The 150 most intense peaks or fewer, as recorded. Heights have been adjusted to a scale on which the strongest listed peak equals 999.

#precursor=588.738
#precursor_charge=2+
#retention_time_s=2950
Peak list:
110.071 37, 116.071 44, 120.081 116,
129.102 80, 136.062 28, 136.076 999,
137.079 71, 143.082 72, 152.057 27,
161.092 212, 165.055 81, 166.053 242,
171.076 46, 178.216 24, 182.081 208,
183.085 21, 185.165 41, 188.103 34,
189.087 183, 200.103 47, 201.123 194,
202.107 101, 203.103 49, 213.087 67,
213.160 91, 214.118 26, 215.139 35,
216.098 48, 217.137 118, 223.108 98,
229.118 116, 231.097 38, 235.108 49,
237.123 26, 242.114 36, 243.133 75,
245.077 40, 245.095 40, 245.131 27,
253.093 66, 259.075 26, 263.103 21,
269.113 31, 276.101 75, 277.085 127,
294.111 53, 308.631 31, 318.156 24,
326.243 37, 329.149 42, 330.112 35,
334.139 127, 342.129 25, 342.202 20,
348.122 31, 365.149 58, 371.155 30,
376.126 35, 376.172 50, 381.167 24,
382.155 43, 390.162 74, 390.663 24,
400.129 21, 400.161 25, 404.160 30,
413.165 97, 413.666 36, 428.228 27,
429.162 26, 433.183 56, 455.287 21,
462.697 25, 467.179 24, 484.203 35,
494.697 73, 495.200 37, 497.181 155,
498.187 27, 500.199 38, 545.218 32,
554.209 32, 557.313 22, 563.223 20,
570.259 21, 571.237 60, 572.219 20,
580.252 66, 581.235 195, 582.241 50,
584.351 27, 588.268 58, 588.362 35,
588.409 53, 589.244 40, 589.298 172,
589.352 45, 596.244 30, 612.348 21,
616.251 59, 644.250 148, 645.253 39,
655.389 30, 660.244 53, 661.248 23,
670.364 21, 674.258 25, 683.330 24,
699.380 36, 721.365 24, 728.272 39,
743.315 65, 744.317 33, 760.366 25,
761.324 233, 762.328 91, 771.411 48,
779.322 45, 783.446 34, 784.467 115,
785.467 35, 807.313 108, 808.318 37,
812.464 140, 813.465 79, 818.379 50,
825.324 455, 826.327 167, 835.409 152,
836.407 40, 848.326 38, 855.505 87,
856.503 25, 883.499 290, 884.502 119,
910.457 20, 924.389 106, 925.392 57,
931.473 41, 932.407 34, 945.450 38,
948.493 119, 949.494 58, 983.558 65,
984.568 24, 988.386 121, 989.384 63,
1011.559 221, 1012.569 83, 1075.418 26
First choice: TSYPM[Oxidation]HDFY
Certainty: confident, 99%
Modifications: oxidation on M5 | Monoisotopic mass: 1175.4594 Da | Backbone bonds with an ion: 7 of 8 | Protein match: F-box only protein 11 (FBXO11, Q86XK2) | Position in protein: 843-851 | Species: Homo sapiens | Measured neutral mass: 1175.461 Da | Residues the ladder does not order: H6-D7
Ion assignments: 136.076 Imm-Y; 825.324 y6; 761.324 y6-CH4SO; 161.092 a2; 182.081 y1; 581.235 y4; 189.087 b2; 826.327 y6 13C; 497.181 int(PM[Oxidation]HD); 644.250 int(PM[Oxidation]HDF); 334.139 b3-H2O; 988.386 y7; 120.081 Imm-F; 807.313 y6-H2O; 924.389 y7-CH4SO; 413.165 y6²⁺; 762.328 y6-CH4SO 13C; 494.697 y7²⁺; 137.079 Imm-Y 13C; 989.384 y7 13C; 925.392 y7-CH4SO 13C; 582.241 y4 13C; 171.076 b2-H2O; 382.155 int(PM[Oxidation]H); 329.149 y2; 728.272 y5; 645.253 int(PM[Oxidation]HDF) 13C; 848.326 b7; 110.071 Imm-H; 495.200 y7²⁺ 13C; 808.318 y6-H2O 13C; 413.666 y6²⁺ 13C; 545.218 int(YPM[Oxidation]H); 596.244 b5; 404.160 y6-H2O²⁺; 498.187 int(PM[Oxidation]HD) 13C; 1075.418 y8; 400.161 int(HDF); 462.697 y7-CH4SO²⁺; 381.167 y6-CH4SO²⁺; 183.085 y1 13C; 400.129 int(M[Oxidation]HD); 563.223 y4-H2O

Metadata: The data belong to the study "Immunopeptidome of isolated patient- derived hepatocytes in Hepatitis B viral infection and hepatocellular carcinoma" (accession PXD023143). Organism of origin: Homo sapiens. Sample details: extract: HLA-I bound peptides (immunoprecipitation). Which protease was used? None; the peptides were measured undigested. Spectra were recorded on Orbitrap Fusion Lumos using HCD fragmentation.